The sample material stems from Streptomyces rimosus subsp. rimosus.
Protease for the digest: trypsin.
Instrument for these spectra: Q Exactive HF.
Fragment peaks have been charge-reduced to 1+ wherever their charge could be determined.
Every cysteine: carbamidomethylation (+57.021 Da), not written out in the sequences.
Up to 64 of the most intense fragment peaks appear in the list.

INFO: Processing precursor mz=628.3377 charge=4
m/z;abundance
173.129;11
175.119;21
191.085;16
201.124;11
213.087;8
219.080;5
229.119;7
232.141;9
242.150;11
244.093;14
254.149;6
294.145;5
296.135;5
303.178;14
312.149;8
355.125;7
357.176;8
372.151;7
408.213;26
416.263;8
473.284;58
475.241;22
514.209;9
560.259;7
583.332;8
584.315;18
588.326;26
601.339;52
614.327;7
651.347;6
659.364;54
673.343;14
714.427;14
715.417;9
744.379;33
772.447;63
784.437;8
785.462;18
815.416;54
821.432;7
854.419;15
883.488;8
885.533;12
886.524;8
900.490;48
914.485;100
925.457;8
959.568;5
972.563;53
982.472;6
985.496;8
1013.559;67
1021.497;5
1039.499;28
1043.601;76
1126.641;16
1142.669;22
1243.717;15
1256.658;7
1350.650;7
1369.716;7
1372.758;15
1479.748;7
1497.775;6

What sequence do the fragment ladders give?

Neutral precursor mass: 2509.322 Da, from m/z 628.3377 at charge 4+.

From a start of water plus a proton (19.018), the y ions read from the C-terminal end:
y1 175.119: +156.101 = R
y2 232.141: +57.022 = G
y3 303.178: +71.037 = A
y4 416.263: +113.085 = L/I
y5 473.284: +57.021 = G
y6 601.339: +128.055 = Q
y7 714.427: +113.088 = L/I
y8 785.462: +71.035 = A
y9 900.490: +115.028 = D
y(n) 1256.658: +356.168 = residues not identified by this step
From the end of the y ladder to the whole peptide (MH+): 1253.67 = residues not identified by this step

Beginning at a proton (1.007), read the b ions from the N-terminus:
b(n) 560.259: +559.252 = residues not identified by this step
b(n) 673.343: +113.084 = L/I
b(n) 744.379: +71.036 = A
b(n) 815.416: +71.037 = A
b(n) 914.485: +99.069 = V
b(n) 1013.559: +99.074 = V
b(n) 1126.641: +113.082 = L/I
b(n) 1369.716: +243.075 = tentatively D + Q, or E + N, order unknown
b(n) 1497.775: +128.059 = Q

From b 1126.641, y 1256.658 and the neutral mass: 128.04 = Q
From b 1369.716, y 1256.658 and the neutral mass: 115.04 = D
From b 1497.775, y 900.490 and the neutral mass: 113.07 = L/I

Combined: [559.252 Da]LAAVVLQDQLDALQGLAGR. These steps give only the mass of each gap. Any L could be I.

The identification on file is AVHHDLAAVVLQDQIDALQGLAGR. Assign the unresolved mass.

- AVHHD: calculated 559.250, observed 559.252
Total: 2509.340 Da calculated, 2509.322 Da from the precursor.

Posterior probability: 90%
Explained peaks:
* 175.119 = y1+
* 232.141 = y2+
* 303.178 = y3+
* 416.263 = y4+
* 473.284 = y5+
* 601.339 = y6+
* 714.427 = y7+
* 785.462 = y8+
* 900.490 = y9+
* 1256.658 = y12+
* 560.259 = b5+
* 673.343 = b6+
* 744.379 = b7+
* 815.416 = b8+
* 408.213 = b8++
* 914.485 = b9+
* 1013.559 = b10+
* 1126.641 = b11+
* 1369.716 = b13+
* 1497.775 = b14+
* 584.315 = y6-NH3+
* 201.124 = DL-CO internal
* 229.119 = DL internal
* 242.150 = LQ internal
* 244.093 = QD internal
* 357.176 = LQD internal
* 372.151 = QDQ internal